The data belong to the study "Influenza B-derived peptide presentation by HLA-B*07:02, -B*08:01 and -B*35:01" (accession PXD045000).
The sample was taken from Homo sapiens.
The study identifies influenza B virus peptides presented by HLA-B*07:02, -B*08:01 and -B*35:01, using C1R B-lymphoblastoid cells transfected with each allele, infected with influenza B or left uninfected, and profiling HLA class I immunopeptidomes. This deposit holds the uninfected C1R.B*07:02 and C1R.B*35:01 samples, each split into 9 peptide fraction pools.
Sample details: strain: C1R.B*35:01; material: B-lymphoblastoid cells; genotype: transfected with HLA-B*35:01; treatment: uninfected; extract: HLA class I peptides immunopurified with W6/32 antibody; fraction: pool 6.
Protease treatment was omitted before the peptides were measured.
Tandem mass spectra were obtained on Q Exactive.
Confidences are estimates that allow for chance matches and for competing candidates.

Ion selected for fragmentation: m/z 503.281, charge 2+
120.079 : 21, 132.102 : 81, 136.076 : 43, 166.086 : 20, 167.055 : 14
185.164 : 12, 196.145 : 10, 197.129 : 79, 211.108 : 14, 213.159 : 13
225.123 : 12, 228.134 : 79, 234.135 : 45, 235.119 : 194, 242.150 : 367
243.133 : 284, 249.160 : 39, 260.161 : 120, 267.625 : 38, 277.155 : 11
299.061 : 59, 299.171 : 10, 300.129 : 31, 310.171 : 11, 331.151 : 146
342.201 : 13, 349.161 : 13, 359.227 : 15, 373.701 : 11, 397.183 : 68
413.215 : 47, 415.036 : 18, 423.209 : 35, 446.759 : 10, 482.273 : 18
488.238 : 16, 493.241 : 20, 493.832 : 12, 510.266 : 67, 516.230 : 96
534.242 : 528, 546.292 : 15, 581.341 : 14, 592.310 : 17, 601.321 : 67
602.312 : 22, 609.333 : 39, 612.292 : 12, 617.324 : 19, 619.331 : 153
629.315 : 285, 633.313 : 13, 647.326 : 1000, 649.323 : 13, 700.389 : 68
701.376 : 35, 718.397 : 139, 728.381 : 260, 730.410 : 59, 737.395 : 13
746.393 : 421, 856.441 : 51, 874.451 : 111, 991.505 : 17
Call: HPNGQIVQL
Confidence: near certain, 99%
Calculated mass: 1004.5403 Da; Share of listed intensity explained: 84%; Backbone bonds with an ion: 6 of 8; Protein match: MAX gene-associated protein (MGA, Q8IWI9); Taxon: Homo sapiens; Observed mass: 1004.547 Da; Residues the ladder does not order: H1-P2, G4-Q5
Peak identities: y_1 at 132.102, int. IV-28 at 185.164, int. IV at 213.159, int. VQ at 228.134, b_2 at 235.119, y_2-18 at 242.150, y_2-17 at 243.133, y_2 at 260.161, b_5(2+) at 267.625, int. GQI at 299.171, int. NGQ at 300.129, b_3-18 at 331.151, y_3-17 at 342.201, b_3 at 349.161, y_3 at 359.227, b_7(2+) at 373.701, int. PNGQ at 397.183, int. NGQI at 413.215, int. PNGQI at 510.266, b_5-18 at 516.230, b_5 at 534.242, int. PNGQIV at 609.333, a_6 at 619.331, b_6-18 at 629.315, b_6 at 647.326, a_7 at 718.397, b_7-18 at 728.381, b_7 at 746.393, b_8-18 at 856.441, b_8 at 874.451